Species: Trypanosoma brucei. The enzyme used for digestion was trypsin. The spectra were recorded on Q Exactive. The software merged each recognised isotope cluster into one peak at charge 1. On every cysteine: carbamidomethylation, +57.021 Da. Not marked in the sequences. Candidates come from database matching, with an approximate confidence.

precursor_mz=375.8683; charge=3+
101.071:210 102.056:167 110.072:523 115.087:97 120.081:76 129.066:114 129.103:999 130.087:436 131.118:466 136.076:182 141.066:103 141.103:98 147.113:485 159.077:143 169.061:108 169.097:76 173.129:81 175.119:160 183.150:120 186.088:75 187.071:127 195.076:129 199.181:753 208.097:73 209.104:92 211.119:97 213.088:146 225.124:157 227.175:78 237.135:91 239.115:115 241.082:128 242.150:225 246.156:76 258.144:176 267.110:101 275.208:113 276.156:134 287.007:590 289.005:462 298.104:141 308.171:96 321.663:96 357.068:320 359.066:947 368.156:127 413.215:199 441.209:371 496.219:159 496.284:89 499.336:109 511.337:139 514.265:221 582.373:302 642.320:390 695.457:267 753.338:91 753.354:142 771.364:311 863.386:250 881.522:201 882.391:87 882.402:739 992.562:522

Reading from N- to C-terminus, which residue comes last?
It is lysine (K).

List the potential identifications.
LLQEGATHEK [0.99]

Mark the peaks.
147.113 y1 +K, 276.156 y2 +E, 413.215 y3 +H, 514.265 y4 +T, 642.320 y6 +GA, 321.663 y6 2+, 771.364 y7 +E, 227.175 b2 +LL, 129.103 y1-H2O, 130.087 y1-NH3, 258.144 y2-H2O, 753.354 y7-H2O, 882.391 y8-NH3, 441.209 y8-H2O 2+, 199.181 a2, 368.156 int THE, 101.071 imm. Q, 102.056 imm. E, 110.072 imm. H

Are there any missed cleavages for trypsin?
Missed cleavages: none.

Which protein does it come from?
Paraflagellar rod component, putative (Tb11.01.5100, Q382I7), residues 290 to 299.

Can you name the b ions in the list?
b2.

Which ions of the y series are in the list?
y1, y2, y3, y4, y6 and y7.